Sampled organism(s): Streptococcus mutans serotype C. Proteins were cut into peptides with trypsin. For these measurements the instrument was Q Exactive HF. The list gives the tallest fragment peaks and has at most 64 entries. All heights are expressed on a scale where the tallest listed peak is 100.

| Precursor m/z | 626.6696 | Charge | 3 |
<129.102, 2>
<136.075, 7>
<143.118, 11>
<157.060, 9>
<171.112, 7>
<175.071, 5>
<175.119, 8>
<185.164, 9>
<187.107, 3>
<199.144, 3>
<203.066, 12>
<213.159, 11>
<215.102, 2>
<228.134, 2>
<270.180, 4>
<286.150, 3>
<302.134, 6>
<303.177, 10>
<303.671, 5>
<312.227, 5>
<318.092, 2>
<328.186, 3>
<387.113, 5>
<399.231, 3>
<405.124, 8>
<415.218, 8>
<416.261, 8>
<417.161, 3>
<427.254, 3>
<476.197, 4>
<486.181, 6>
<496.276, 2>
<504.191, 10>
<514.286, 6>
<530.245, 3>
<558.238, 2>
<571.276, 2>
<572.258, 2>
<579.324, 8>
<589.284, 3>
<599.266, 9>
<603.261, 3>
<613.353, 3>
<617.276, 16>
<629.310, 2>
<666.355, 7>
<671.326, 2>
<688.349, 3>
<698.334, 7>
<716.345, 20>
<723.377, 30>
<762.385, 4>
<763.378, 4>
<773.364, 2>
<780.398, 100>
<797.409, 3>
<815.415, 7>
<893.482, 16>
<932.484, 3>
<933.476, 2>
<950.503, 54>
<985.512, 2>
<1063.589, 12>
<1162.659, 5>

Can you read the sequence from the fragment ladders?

The 3+ precursor at m/z 626.6696 corresponds to a neutral mass of 1876.987 Da.

y series from the C-terminal end, starting value H2O + H+ (19.018):
y1 175.119: +156.101 = R
y? 303.177: +128.058 = a gap (could be Q, or A + G, in either order)
y? 416.261: +113.084 = L/I
y? 579.324: +163.063 = Y
y? 666.355: +87.031 = S
y? 723.377: +57.022 = G
y? 780.398: +57.021 = G
y? 893.482: +113.084 = L/I
y? 950.503: +57.021 = G
y? 1063.589: +113.086 = L/I
y? 1162.659: +99.070 = V
Going from the last y ion to the whole peptide (MH+): 715.34 = a stretch that the mass alone does not identify

b series from the N-terminal end, starting value H+ (1.007):
b2 203.066: +202.059 = a gap (could be A + M, or D + S, in either order)
b4 405.124: +202.058 = a gap (could be A + M, or D + S, in either order)
b5 504.191: +99.067 = V
b6 617.276: +113.085 = L/I
b7 716.345: +99.069 = V
b8 815.415: +99.070 = V
b10 985.512: +170.097 = a gap (could be A + V, or G + L/I, in either order)

Reading, N- to C-terminus: <gap 202.059><gap 202.058>VLVVLGLGGSYL<gap 128.058>R (unresolved stretches are given as masses). L is written for L/I.

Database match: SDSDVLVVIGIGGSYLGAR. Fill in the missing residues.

202.059: SD, 202.059 by calculation
202.058: SD, 202.059 by calculation
128.058: GA, 128.059 by calculation
Total: 1876.989 Da calculated, 1876.987 Da from the precursor.

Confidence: confident, 99%
Peaks accounted for: {"780.398": "y8", "950.503": "y10", "723.377": "y7", "716.345": "b7", "617.276": "b6", "893.482": "y9", "1063.589": "y11", "203.066": "b2", "213.159": "int(VL)", "143.118": "int(IG-CO)", "504.191": "b5", "303.177": "y3", "185.164": "int(VL-CO)", "599.266": "b6-H2O", "416.261": "y4", "175.119": "y1", "579.324": "y5", "405.124": "b4", "415.218": "int(SDVL)", "815.415": "b8", "136.075": "Y immonium", "171.112": "int(IG)", "698.334": "b7-H2O", "666.355": "y6", "486.181": "b5-H2O", "302.134": "int(SDV)", "175.071": "a2", "312.227": "int(VLV)", "387.113": "b4-H2O", "1162.659": "y12", "762.385": "y8-H2O", "476.197": "a5", "270.180": "int(VIG)", "763.378": "y8-NH3", "797.409": "b8-H2O", "187.107": "int(DV-CO)", "417.161": "int(DSDV)", "399.231": "y4-NH3", "932.484": "y10-H2O", "688.349": "a7", "589.284": "a6", "286.150": "y3-NH3", "427.254": "int(DVLV)", "328.186": "int(DVL)", "199.144": "int(VV)", "215.102": "int(DV)", "985.512": "b10", "318.092": "int(DSD)", "933.476": "y10-NH3", "228.134": "int(GIG)"}